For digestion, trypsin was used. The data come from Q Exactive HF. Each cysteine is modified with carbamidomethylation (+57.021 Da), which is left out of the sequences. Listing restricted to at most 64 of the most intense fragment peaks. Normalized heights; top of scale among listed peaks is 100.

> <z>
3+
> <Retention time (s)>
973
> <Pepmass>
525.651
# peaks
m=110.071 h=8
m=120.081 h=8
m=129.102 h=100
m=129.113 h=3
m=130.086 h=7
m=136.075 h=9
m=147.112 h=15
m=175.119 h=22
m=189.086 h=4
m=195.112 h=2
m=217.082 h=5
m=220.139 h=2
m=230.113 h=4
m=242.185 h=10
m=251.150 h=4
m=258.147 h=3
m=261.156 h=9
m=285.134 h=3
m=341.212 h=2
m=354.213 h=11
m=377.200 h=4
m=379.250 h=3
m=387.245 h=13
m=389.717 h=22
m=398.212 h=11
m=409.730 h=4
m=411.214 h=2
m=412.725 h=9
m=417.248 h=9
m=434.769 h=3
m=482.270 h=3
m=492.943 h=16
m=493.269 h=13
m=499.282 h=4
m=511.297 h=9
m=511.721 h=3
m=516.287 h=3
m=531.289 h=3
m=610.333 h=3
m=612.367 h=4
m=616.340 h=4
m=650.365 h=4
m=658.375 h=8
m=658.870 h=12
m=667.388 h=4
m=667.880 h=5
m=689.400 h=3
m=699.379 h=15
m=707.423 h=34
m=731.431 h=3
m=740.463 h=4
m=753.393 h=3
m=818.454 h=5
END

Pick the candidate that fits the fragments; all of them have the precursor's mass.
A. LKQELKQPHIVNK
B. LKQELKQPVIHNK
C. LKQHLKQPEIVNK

B: LKQELKQPVIHNK. Matched b and y ion counts: 11 for A, 13 for B and 5 for C.

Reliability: 99%
What each peak is: y1+ = 147.112 | y2+ = 261.156 | y3+ = 398.212 | y4+ = 511.297 | y6+ = 707.423 | y6++ = 354.213 | y11++ = 667.388 | y12++ = 731.431 | b2+ = 242.185 | b4+ = 499.282 | b5+ = 612.367 | b6+ = 740.463 | b7++ = 434.769 | y1-H2O+ = 129.102 | y1-NH3+ = 130.086 | y7-NH3+ = 818.454 | y7-NH3++ = 409.730 | y11-H2O++ = 658.375 | y11-NH3++ = 658.870 | immonium H = 110.071